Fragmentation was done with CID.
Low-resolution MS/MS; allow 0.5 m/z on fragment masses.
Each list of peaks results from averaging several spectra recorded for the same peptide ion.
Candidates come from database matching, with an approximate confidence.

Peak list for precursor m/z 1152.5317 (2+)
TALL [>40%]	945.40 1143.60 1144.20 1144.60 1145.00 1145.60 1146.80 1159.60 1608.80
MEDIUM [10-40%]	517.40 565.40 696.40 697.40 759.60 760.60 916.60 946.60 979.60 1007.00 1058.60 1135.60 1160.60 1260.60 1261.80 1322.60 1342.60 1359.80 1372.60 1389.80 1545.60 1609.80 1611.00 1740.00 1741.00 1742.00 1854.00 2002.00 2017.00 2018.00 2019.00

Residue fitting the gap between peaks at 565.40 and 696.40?
Spacing 131.00 -> methionine (M), residue mass 131.04.

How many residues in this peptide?
Peptide length = 20 residues.

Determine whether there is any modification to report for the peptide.
No reportable modification.

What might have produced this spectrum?
HNAEIMGYQDSIGELENDLR, 99%

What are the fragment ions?
ion	m/z
y4	517.40
b5	565.40
b6	696.40
y6	759.60
y6 M+1	760.60
b8	916.60
y8	945.40
y8 M+1	946.60
y9	1058.60
parent-H2O^2	1143.60
y10	1145.60
b10	1159.60
b10 M+1	1160.60
y11	1260.60
b12-NH3	1342.60
b12	1359.80
b14	1545.60
y14	1608.80
y14 M+1	1609.80
y15	1740.00
y15 M+1	1741.00
b18	2017.00
b18 M+1	2018.00

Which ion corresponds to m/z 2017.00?
m/z 2017.00 = b18; the first 18 residues (HNAEIMGYQDSIGELEND), charge 1+.

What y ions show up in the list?
y4, y6, y8, y9, y10, y11, y14 and y15.

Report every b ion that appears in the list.
b5, b6, b8, b10, b12, b14 and b18.